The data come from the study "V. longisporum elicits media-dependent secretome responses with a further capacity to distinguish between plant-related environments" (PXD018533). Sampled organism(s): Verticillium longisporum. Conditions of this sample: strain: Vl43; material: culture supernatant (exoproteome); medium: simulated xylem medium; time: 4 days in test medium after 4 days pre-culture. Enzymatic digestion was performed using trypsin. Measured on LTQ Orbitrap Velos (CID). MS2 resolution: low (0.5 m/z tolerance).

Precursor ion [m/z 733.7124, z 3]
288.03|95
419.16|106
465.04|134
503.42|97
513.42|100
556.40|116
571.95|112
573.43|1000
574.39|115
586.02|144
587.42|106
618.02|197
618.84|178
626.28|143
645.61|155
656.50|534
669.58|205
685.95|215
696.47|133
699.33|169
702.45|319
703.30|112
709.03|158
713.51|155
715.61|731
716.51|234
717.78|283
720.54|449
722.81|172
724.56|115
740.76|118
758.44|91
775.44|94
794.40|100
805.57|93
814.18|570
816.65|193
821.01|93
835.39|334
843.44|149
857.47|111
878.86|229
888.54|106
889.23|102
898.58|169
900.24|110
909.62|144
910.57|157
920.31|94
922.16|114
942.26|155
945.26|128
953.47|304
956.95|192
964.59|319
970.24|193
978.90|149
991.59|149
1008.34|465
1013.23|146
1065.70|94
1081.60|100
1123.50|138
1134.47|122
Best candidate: LGLIDNPADVGGLEDFPTVTR (high)
Modified residues: none; Precursor mass error: -3.0 ppm; Bonds covered: 9 of 20; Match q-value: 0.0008; Order taken from the database: L1-N6, P7-A8, V10-G11, G12-L13, P17-T20
Ions assigned:
m/z 556.40: y5-NH3
m/z 573.43: y5
m/z 574.39: y5 13C
m/z 626.28: b6
m/z 720.54: y6
m/z 740.76: b15(2+)
m/z 794.40: b8
m/z 814.18: b16(2+)
m/z 835.39: y7
m/z 909.62: b9
m/z 953.47: b19-H2O(2+)
m/z 964.59: y8
m/z 1013.23: b20(2+)
m/z 1065.70: b11
m/z 1134.47: y10